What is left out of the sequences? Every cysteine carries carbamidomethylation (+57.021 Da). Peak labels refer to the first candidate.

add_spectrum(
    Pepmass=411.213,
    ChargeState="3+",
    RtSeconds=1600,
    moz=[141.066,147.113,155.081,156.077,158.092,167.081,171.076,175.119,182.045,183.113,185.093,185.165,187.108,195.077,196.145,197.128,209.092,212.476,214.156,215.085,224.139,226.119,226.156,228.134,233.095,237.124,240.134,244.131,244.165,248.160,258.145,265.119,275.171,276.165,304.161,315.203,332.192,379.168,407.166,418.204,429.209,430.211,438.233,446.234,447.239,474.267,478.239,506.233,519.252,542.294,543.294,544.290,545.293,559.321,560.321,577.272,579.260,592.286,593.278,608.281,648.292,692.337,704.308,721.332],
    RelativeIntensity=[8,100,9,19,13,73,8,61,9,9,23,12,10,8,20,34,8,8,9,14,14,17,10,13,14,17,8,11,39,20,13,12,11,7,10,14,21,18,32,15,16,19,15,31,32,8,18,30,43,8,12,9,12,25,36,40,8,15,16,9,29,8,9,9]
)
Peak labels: y(1) +R = 175.119; y(2) +E = 304.161; y(3) +N = 418.204; y(4) +T = 519.252; y(5) +E = 648.292; y(1)-NH3 = 158.092; b(2)-H2O = 224.139; b(4)-H2O = 438.233; a(2) = 214.156
Proposed sequence: QLVDKETNER (0.98)
Chemical formula: C50H86N16O20
Monoisotopic mass: 1230.6204 Da
Bond coverage: 5 of 9
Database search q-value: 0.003
From protein: Desmoplakin (Dsp, F1LMV6)
Residues: 1495-1504
Species: Rattus norvegicus
Observed mass: 1230.617 Da
Stretches of unproven order: Q1-K5

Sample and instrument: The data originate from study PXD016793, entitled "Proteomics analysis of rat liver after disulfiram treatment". Sample: Rattus norvegicus. Experimental condition: strain: Sprague-Dawley; material: liver; treatment: disulfiram; dose: 100 mg/kg body weight; medium: standard diet; time: 12 weeks. Proteins were proteolysed with trypsin. Recorded with HCD fragmentation (instrument: Q Exactive).